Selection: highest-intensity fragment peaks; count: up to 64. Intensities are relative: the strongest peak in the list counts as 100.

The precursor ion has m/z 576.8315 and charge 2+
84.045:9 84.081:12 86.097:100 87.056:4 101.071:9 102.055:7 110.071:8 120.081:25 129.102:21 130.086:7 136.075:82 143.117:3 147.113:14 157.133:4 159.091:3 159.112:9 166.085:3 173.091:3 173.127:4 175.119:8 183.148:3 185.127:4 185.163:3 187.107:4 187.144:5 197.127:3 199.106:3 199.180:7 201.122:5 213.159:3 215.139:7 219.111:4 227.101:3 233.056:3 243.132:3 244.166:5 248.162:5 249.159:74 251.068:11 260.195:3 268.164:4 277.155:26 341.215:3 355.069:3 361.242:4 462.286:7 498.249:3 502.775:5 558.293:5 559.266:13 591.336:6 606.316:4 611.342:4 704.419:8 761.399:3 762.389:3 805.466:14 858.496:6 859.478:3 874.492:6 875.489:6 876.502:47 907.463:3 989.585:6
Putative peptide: YLATLETLTK
How sure: almost certain
Modifications: none | Elemental formula: C53H89N11O17 | Calculated mass: 1151.6438 Da | Error: +4.0 ppm | Bonds covered: 9 of 9 | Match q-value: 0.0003 | Source protein: Tyrosine-protein kinase JAK1 (JAK1, P23458) | Protein positions: 270-279 | Protein's organism: Homo sapiens | Measured neutral mass: 1151.648 Da
Peak identities: immonium L/I at 86.097; immonium Y at 136.075; a2+ at 249.159; y8+ at 876.502; b2+ at 277.155; y1-H2O+ at 129.102; y1+ at 147.113; y7+ at 805.466; immonium K-NH3 at 84.081; immonium E-H2O at 84.045; y6+ at 704.419; y1-NH3+ at 130.086; immonium E at 102.055; y4+ at 462.286; int TL at 215.139; y8-H2O+ at 858.496; y5+ at 591.336; y9+ at 989.585; int TL-CO at 187.144; y2+ at 248.162; int LA-CO at 157.133; y3+ at 361.242; int LA at 185.127; int AT at 173.091; int TL-H2O at 197.127; y8-NH3+ at 859.478; int LE at 243.132

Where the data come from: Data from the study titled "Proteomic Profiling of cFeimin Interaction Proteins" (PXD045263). The sample is from Homo sapiens. Sample conditions: strain: HSkMC; material: skeletal muscle cells; genotype: overexpression of Flag-tagged cFeimin; treatment: adenoviral infection; bait Flag-cFeimin; time: 48 h differentiation; extract: anti-Flag (DYKDDDK) agarose pull-down; fraction: gel region 75-150 kDa. Protein digestion was performed with trypsin. Mass spectrometer Orbitrap Fusion, fragmentation HCD.